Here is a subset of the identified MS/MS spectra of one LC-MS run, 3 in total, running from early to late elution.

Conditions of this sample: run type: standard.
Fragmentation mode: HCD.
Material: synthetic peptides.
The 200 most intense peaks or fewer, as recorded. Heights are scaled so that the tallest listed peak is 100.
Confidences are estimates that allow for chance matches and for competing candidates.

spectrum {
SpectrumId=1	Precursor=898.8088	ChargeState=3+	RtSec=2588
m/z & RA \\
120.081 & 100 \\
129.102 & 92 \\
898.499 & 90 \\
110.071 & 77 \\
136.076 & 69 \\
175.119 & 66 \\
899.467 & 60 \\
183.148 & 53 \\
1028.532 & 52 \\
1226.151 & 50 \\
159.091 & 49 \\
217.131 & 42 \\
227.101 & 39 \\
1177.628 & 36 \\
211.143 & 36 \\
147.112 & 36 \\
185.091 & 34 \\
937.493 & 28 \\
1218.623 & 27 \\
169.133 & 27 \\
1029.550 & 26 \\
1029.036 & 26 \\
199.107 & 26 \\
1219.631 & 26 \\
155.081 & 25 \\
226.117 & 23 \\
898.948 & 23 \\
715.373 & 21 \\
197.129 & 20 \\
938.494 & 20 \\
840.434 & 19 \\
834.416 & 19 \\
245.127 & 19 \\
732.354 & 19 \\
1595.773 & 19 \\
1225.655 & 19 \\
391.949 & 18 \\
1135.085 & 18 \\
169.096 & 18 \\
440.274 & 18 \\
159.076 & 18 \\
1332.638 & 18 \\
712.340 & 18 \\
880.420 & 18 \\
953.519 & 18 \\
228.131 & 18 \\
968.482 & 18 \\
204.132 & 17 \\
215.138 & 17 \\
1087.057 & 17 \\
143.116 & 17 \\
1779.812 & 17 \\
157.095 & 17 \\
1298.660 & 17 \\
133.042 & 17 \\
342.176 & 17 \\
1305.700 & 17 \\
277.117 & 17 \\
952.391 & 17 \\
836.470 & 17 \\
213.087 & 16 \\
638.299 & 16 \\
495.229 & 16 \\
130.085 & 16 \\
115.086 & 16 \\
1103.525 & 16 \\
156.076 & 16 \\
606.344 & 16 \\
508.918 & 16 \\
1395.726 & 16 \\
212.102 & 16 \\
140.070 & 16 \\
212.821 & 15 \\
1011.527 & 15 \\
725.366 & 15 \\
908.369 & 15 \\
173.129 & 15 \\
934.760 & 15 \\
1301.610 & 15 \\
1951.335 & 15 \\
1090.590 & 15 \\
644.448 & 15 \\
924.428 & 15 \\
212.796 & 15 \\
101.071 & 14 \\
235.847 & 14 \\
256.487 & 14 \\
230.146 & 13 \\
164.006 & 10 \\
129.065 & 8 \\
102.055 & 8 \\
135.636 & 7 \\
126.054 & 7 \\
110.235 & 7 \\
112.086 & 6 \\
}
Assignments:
- y1 +R, 175.119
- y8, 840.434
- y9 +P, 937.493
- y12 +PPS, 1218.623
- y20++, 1028.532
- y24++, 1225.655
- b2 +FP, 245.127
- b3 +P, 342.176
- a2, 217.131
- int. GPG, 212.102
- immonium R-NH3, 112.086
- immonium F, 120.081
- immonium Y, 136.076
- y9 isotope, 938.494
- y20++ isotope, 1029.036
- y12 isotope, 1219.631
- y24++ isotope, 1226.151
First choice: FPPPLSPPYGPGRIPPSPPPPYGPGR, probable, 90%
PTMs: none; Molecular formula: C130H188N32O31; Precursor error: -2.7 ppm

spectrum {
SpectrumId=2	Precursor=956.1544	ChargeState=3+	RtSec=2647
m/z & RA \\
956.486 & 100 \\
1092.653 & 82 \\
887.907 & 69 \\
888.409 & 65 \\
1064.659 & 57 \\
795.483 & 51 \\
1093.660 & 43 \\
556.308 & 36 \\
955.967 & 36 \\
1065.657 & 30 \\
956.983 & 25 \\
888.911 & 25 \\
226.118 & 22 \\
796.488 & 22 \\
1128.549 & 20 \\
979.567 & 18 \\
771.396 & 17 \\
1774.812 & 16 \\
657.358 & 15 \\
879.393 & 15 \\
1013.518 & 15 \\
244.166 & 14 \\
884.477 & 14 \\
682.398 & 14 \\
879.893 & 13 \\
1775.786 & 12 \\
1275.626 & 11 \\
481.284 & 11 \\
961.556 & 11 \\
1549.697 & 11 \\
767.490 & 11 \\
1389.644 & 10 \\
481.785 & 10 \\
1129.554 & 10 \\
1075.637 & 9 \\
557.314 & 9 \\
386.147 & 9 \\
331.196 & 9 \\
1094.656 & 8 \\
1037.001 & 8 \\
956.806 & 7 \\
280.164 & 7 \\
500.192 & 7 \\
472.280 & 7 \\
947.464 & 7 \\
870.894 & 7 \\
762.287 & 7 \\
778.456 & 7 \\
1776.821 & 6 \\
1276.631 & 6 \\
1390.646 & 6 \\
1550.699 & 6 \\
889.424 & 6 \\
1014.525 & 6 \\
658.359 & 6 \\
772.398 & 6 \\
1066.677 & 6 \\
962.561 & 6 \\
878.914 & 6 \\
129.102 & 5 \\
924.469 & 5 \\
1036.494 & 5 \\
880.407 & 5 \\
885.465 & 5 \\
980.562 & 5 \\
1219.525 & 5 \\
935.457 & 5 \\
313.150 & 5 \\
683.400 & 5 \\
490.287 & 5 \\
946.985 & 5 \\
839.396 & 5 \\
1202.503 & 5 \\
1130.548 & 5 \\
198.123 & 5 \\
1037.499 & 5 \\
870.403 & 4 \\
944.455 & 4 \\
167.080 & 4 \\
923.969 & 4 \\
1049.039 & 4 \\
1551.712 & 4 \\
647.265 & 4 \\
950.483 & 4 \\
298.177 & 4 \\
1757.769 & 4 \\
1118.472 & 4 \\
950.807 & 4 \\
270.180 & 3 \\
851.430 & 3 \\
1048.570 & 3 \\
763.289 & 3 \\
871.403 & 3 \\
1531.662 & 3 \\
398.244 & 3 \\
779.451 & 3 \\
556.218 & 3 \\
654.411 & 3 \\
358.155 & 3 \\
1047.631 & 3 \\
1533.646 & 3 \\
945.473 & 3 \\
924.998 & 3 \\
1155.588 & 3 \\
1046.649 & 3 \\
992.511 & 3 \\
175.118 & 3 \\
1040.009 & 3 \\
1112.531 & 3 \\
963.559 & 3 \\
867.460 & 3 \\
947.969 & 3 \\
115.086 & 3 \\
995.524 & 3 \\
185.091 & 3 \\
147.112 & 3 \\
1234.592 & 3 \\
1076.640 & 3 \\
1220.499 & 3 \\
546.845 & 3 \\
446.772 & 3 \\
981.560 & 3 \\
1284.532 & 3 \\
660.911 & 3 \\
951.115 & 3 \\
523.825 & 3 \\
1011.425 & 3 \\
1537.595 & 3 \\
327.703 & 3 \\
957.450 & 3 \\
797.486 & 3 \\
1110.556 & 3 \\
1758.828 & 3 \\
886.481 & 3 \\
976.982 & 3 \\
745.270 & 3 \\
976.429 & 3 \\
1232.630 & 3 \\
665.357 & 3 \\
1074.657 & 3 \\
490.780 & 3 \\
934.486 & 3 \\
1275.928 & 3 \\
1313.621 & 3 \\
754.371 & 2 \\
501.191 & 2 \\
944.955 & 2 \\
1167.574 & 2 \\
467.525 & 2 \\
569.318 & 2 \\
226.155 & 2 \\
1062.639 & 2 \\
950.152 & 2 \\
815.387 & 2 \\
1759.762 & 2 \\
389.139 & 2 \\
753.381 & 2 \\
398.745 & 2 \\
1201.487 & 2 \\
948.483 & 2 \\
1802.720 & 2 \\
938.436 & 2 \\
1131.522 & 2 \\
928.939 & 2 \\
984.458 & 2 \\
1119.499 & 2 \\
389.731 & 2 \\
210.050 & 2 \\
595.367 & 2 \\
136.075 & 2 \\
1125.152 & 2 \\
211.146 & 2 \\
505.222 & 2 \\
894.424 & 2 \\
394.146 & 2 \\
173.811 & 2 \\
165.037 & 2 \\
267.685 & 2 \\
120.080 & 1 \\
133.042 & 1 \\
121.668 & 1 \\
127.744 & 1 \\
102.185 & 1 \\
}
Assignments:
- y1 +K, 147.112
- y2 +P, 244.166
- y3 +S, 331.196
- y5 +PQ, 556.308
- y6 +T, 657.358
- y7 +N, 771.396
- y8 +L, 884.477
- y9 +E, 1013.518
- y10 +D, 1128.549
- y11 +F, 1275.626
- y12 +N, 1389.644
- y13 +C(+57.02), 1549.697
- y14++ +Q, 839.396
- y15 +P, 1774.812
- y15++, 887.907
- y16++ +I, 944.455
- y18++ +PS, 1036.494
- b5, 569.318
- b6 +I, 682.398
- b7 +L, 795.483
- b7++, 398.244
- b8++ +P, 446.772
- b9 +S, 979.567
- b9++, 490.287
- b10 +I, 1092.653
- b11++ +P, 595.367
- y1-H2O, 129.102
- y2-H2O, 226.155
- y7-H2O, 753.381
- y7-NH3, 754.371
- y8-NH3, 867.460
- y9-H2O, 995.524
- y10-H2O, 1110.556
- y13-H2O, 1531.662
- y15-NH3, 1757.769
- y15-H2O++, 878.914
- y15-NH3++, 879.393
- y16-H2O++, 935.457
- b7-NH3, 778.456
- b7-NH3++, 389.731
- b9-H2O, 961.556
- b9-H2O++, 481.284
- b10-H2O, 1074.657
- b10-NH3, 1075.637
- b18-NH3++, 1040.009
- a7, 767.490
- a10, 1064.659
- precursor-H2O+++, 950.152
- int. PS-H2O, 167.080
- int. PS, 185.091
- int. PQ-CO, 198.123
- int. LP, 211.146
- int. PQ, 226.118
- int. LPS-H2O, 280.164
- int. LPS, 298.177
- int. NTP, 313.150
- int. PQC(+57.02), 386.147
- int. PQC(+57.02)N, 500.192
- int. PQC(+57.02)NF, 647.265
- int. PQC(+57.02)NFD, 762.287
- immonium F, 120.080
- immonium C(cam), 133.042
- b7++ isotope, 398.745
- b9-H2O++ isotope, 481.785
- int. PQC(+57.02)N isotope, 501.191
- y5 isotope, 557.314
- y6 isotope, 658.359
- b6 isotope, 683.400
- int. PQC(+57.02)NFD isotope, 763.289
- y7 isotope, 772.398
- b7 isotope, 796.488
- b7 2nd isotope, 797.486
- y15-NH3++ isotope, 879.893
- y15++ isotope, 888.409
- y15++ 2nd isotope, 888.911
- y16++ isotope, 944.955
- precursor-H2O+++ isotope, 950.483
- b9-H2O isotope, 962.561
- b9-H2O 2nd isotope, 963.559
- b9 isotope, 980.562
- b9 2nd isotope, 981.560
- y9 isotope, 1014.525
- y18++ isotope, 1037.001
- y18++ 2nd isotope, 1037.499
- a10 isotope, 1065.657
- b10-NH3 isotope, 1076.640
- b10 isotope, 1093.660
- b10 2nd isotope, 1094.656
- y10 isotope, 1129.554
- y10 2nd isotope, 1130.548
- y11 isotope, 1276.631
- y12 isotope, 1390.646
- y13 isotope, 1550.699
- y13 2nd isotope, 1551.712
First choice: QNRLGILPSIPQC(+57.02)NFDELNTPQSPK, secure, 98%
PTMs: carbamidomethylation on C13; Molecular formula: C124H200N36O40S; Precursor error: -1.0 ppm

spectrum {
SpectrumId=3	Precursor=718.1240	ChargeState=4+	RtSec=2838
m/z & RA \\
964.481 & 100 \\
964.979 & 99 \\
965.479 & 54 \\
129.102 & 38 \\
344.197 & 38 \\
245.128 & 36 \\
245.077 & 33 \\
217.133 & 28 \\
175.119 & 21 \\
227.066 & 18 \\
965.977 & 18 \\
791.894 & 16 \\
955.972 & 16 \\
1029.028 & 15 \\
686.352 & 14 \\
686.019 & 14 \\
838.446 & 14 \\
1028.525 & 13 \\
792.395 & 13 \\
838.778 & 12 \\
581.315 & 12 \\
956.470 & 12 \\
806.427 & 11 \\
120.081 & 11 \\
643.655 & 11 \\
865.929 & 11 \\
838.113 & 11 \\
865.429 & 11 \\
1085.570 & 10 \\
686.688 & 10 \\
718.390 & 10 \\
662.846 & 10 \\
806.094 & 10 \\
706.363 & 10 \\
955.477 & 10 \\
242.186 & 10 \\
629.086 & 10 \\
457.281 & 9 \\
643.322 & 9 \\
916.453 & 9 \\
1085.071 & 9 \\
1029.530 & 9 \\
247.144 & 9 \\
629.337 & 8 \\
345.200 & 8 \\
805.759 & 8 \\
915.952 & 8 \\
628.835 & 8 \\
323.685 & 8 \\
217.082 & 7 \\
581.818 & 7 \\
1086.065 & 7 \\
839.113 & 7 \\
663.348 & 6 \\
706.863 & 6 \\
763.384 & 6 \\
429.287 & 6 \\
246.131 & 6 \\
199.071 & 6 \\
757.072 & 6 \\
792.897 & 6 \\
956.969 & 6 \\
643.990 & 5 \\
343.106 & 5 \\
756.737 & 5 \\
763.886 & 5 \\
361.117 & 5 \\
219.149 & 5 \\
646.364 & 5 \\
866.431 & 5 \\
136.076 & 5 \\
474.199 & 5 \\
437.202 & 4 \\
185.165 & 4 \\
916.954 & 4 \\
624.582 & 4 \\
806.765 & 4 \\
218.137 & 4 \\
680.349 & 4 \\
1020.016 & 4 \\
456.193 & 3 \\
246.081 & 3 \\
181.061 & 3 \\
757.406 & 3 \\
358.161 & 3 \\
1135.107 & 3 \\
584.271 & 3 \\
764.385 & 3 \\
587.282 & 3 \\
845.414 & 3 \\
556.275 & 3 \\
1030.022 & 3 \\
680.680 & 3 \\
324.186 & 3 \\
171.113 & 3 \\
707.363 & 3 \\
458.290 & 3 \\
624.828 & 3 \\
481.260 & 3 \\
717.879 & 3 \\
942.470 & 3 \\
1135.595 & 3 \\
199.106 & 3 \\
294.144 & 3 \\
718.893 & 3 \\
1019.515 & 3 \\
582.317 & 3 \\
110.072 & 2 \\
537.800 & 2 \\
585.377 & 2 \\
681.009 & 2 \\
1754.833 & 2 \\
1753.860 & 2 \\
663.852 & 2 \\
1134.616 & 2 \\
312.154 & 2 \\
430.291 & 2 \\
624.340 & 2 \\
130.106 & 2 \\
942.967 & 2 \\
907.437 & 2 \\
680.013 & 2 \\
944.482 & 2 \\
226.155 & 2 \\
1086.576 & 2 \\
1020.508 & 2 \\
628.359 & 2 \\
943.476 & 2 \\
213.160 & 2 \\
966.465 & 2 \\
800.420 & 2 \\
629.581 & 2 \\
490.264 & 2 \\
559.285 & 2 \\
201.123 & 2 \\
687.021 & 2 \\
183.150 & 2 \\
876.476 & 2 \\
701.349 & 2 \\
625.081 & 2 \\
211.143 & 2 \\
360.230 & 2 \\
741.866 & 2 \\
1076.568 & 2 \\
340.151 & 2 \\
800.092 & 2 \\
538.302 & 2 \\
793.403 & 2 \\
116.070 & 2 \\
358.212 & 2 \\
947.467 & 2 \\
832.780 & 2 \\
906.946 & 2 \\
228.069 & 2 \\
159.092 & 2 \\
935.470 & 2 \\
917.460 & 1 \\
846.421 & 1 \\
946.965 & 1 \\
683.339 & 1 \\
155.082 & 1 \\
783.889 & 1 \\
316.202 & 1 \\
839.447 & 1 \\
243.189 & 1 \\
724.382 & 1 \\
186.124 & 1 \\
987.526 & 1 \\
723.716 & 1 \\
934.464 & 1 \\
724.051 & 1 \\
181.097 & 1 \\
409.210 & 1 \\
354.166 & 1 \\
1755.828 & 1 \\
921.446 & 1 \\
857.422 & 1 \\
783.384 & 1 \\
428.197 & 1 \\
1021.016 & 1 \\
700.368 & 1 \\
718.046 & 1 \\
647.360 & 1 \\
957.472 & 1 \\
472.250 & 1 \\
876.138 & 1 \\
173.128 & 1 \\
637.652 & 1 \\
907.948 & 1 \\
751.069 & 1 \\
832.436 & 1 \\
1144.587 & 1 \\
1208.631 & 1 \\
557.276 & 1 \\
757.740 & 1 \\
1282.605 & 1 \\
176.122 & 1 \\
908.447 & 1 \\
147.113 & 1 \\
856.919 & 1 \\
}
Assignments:
- y1 +R, 175.119
- y4 +SLD, 490.264
- y5 +R, 646.364
- y5++, 323.685
- y8++ +VTD, 481.260
- y9++ +L, 537.800
- y10++ +S, 581.315
- y11++ +Y, 662.846
- y12++ +S, 706.363
- y13++ +N, 763.384
- y14++ +G, 791.894
- y15++ +F, 865.429
- y16++ +T, 915.952
- y17++ +P, 964.481
- y17+++, 643.322
- y18++ +K, 1028.525
- y18+++, 686.019
- y19++ +I, 1085.071
- y19+++, 723.716
- y20+++ +V, 756.737
- y21+++ +F, 805.759
- y22+++ +P, 838.113
- y22++++, 628.835
- b2 +ED, 245.077
- b3 +L, 358.161
- b6 +PFV, 701.349
- y4-H2O, 472.250
- y5-H2O, 628.359
- y5-NH3, 629.337
- y7-NH3, 845.414
- y8-NH3, 944.482
- y10-NH3, 1144.587
- y14-NH3++, 783.384
- y15-NH3++, 856.919
- y16-H2O++, 906.946
- y16-NH3++, 907.437
- y17-H2O++, 955.477
- y17-NH3++, 955.972
- y18-H2O++, 1019.515
- y18-NH3++, 1020.016
- b2-H2O, 227.066
- b3-H2O, 340.151
- b4-H2O, 437.202
- b5-H2O, 584.271
- b6-H2O, 683.339
- a2, 217.082
- int. PT-CO, 171.113
- int. SL-CO, 173.128
- int. PT-H2O, 181.097
- int. LP-CO, 183.150
- int. VI-CO, 185.165
- int. PT, 199.106
- int. SL, 201.123
- int. LP, 211.143
- int. VI, 213.160
- int. PF-CO, 217.133
- int. FV-CO, 219.149
- int. KP, 226.155
- int. IK, 242.186
- int. PF, 245.128
- int. FV, 247.144
- int. PFV, 344.197
- int. LPF, 358.212
- int. FVI, 360.230
- int. LPFV, 457.281
- int. PFVIK, 585.377
- immonium F, 120.081
- immonium Y, 136.076
- y1 isotope, 176.122
- int. PF-CO isotope, 218.137
- b2-H2O isotope, 228.069
- int. IK isotope, 243.189
- b2 isotope, 246.081
- int. PF isotope, 246.131
- y5++ isotope, 324.186
- int. PFV isotope, 345.200
- y9++ isotope, 538.302
- y10++ isotope, 581.818
- y10++ 2nd isotope, 582.317
- y22++++ isotope, 629.086
- y17+++ isotope, 643.655
- y17+++ 2nd isotope, 643.990
- y11++ isotope, 663.348
- y11++ 2nd isotope, 663.852
- y18+++ isotope, 686.352
- y18+++ 2nd isotope, 686.688
- y18+++ 3rd isotope, 687.021
- y12++ isotope, 706.863
- y12++ 2nd isotope, 707.363
- y19+++ isotope, 724.051
- y19+++ 2nd isotope, 724.382
- y20+++ isotope, 757.072
- y20+++ 2nd isotope, 757.406
- y20+++ 3rd isotope, 757.740
- y13++ isotope, 763.886
- y13++ 2nd isotope, 764.385
- y14-NH3++ isotope, 783.889
- y14++ isotope, 792.395
- y14++ 2nd isotope, 792.897
- y14++ 3rd isotope, 793.403
- y21+++ isotope, 806.094
- y21+++ 2nd isotope, 806.427
- y21+++ 3rd isotope, 806.765
- y22+++ isotope, 838.446
- y22+++ 2nd isotope, 838.778
- y22+++ 3rd isotope, 839.113
- y7-NH3 isotope, 846.421
- y15-NH3++ isotope, 857.422
- y15++ isotope, 865.929
- y15++ 2nd isotope, 866.431
- y16++ isotope, 916.453
- y16++ 2nd isotope, 916.954
- y16++ 3rd isotope, 917.460
- y17-NH3++ isotope, 956.470
- y17-NH3++ 2nd isotope, 956.969
- y17-NH3++ 3rd isotope, 957.472
- y17++ isotope, 964.979
- y17++ 2nd isotope, 965.479
- y17++ 3rd isotope, 965.977
- y18++ isotope, 1029.028
- y18++ 2nd isotope, 1029.530
- y19++ isotope, 1085.570
- y19++ 2nd isotope, 1086.065
First choice: EDLPFVIKPTFGNSYSLVTDRSLDR, secure, 99%
PTMs: none; Molecular formula: C129H201N33O41; Precursor error: +0.4 ppm